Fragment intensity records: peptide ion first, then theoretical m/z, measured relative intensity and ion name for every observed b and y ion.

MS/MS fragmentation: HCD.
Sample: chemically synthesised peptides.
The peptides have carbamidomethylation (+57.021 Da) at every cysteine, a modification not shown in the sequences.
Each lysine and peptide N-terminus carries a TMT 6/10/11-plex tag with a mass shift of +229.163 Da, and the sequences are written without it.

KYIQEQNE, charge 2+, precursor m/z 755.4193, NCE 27
148.06	2	y1
262.10	16	y2
390.16	10	y3
496.32	26	b4^2+
519.20	3	y4
560.84	53	b5^2+
587.43	13	b1
624.87	100	b6^2+
647.26	6	y5
681.89	84	b7^2+
750.49	6	b2
760.35	1	y6
863.58	9	b3
923.41	1	y7
991.63	8	b4
1120.68	7	b5
1248.74	3	b6

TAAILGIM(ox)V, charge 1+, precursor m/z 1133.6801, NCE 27
265.12	6	y2
331.22	7	b1
378.21	2	y3
402.26	12	b2
435.23	2	y4
473.29	37	b3
548.31	6	y5
586.38	90	b4
661.40	3	y6
699.46	100	b5
732.43	1	y7
756.48	58	b6
803.47	1	y8
869.57	94	b7
1016.60	22	b8

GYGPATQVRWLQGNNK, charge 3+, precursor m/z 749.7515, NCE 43
287.19	92	b1
376.28	100	y1
450.26	62	b2
490.32	36	y2
507.28	93	b3
580.32	18	b9^2+
604.36	21	y3
661.38	67	y4
675.37	72	b5
776.41	32	b6
789.44	31	y5
879.47	9	b14^2+
899.50	15	y14^2+
902.53	16	y6
904.47	34	b7
1003.54	17	b8
1088.60	15	y7

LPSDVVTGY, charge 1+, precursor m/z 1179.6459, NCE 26
340.15	1	y3
343.25	60	b1
439.22	1	y4
440.31	3	b2
527.34	6	b3
642.37	94	b4
741.43	63	b5
837.40	80	y8
840.50	100	b6
941.55	53	b7
998.57	28	b8

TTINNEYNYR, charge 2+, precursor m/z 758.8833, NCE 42
175.12	100	y1
331.22	62	b1
338.18	31	y2
432.27	93	b2
452.23	17	y3
545.35	54	b3
615.29	57	y4
659.39	70	b4
744.33	12	y5
773.44	50	b5
902.48	45	b6
972.42	19	y7
1065.54	7	b7
1085.50	11	y8
1179.58	6	b8
1186.55	16	y9

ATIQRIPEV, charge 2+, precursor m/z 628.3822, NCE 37
247.13	4	y2
301.21	19	b1
344.18	46	y3
400.25	100	b5^2+
402.26	22	b2
456.80	17	b6^2+
505.32	4	b7^2+
515.34	33	b3
569.84	29	b8^2+
613.37	5	y5
643.40	16	b4
741.43	6	y6
799.50	3	b5
854.51	6	y7
912.58	2	b6
955.56	13	y8

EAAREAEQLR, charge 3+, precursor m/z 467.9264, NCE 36
175.12	100	y1
329.20	25	b4^2+
416.26	25	y3
430.25	50	b2
493.76	25	b7^2+
501.29	25	b3
545.30	25	y4
557.79	50	b8^2+
616.34	25	y5

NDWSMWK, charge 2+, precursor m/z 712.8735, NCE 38
344.21	23	b1
376.28	45	y1
459.24	100	b2
562.36	34	y2
645.32	19	b3
693.40	19	y3
732.35	33	b4
780.43	26	y4
863.39	25	b5
966.51	26	y5
1049.47	9	b6
1081.53	9	y6

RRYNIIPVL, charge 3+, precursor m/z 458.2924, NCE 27
132.10	31	y1
328.22	4	y3
466.79	7	b5^2+
523.33	73	b6^2+
571.85	12	b7^2+
621.39	100	b8^2+